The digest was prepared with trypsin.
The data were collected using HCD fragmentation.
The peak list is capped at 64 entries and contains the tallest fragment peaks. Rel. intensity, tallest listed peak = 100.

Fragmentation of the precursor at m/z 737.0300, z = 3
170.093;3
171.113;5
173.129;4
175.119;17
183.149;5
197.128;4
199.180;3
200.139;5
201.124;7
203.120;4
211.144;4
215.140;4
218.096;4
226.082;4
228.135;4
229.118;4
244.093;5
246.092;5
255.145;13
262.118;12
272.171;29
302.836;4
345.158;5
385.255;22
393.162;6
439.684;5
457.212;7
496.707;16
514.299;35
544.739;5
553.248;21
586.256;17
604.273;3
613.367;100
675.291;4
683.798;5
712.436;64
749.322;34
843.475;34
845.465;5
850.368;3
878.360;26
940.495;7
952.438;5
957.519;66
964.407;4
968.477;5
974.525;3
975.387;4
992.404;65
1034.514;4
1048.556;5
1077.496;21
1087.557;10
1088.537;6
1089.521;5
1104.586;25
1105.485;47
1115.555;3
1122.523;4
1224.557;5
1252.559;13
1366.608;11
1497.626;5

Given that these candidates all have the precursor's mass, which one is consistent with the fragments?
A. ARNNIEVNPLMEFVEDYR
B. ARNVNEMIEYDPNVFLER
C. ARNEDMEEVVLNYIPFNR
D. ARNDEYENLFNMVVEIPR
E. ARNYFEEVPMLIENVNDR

Pick D, ARNDEYENLFNMVVEIPR.

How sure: 99%
Fragment assignments: {"175.119": "y_1", "183.149": "int(IP-CO)", "200.139": "int(NL-CO)", "201.124": "int(VE-CO)", "211.144": "int(IP)", "218.096": "int(NM-CO)", "226.082": "int(EN-H2O)", "228.135": "int(NL)", "229.118": "int(VE)", "244.093": "int(EN)", "246.092": "int(NM)", "255.145": "y_2-NH3", "262.118": "int(FN)", "272.171": "y_2", "345.158": "int(NMV)", "385.255": "y_3", "393.162": "int(FNM)", "439.684": "b_7^2", "457.212": "b_4", "496.707": "b_8^2", "514.299": "y_4", "544.739": "b_9-NH3^2", "553.248": "b_9^2", "586.256": "b_5", "613.367": "y_5", "675.291": "b_11-NH3^2", "683.798": "b_11^2", "712.436": "y_6", "749.322": "b_6", "843.475": "y_7", "850.368": "a_7", "878.360": "b_7", "940.495": "y_8-NH3", "957.519": "y_8", "964.407": "a_8", "975.387": "b_8-NH3", "992.404": "b_8", "1077.496": "a_9", "1087.557": "y_9-NH3", "1104.586": "y_9", "1105.485": "b_9", "1224.557": "a_10", "1252.559": "b_10", "1366.608": "b_11", "1497.626": "b_12"}